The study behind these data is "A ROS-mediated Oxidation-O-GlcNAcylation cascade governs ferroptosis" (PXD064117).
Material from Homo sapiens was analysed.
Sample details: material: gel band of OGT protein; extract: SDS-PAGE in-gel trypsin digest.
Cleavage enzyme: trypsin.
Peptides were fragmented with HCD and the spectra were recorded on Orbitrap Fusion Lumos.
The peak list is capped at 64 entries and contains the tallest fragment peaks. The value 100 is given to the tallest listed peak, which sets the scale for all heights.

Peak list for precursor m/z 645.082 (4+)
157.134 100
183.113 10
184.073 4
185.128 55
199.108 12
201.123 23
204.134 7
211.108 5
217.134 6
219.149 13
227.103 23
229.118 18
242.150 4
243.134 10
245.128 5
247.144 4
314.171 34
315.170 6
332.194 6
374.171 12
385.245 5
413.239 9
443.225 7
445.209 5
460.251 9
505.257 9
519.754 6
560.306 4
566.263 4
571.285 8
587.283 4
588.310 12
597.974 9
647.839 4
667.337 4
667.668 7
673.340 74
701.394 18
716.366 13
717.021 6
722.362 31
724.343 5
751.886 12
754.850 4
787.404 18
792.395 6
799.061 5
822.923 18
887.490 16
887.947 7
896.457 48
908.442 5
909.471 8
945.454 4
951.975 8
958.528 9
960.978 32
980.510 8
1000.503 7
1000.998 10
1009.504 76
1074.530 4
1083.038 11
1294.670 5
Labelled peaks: none made
Proposed peptides: not identified
Observed mass: 2576.299 Da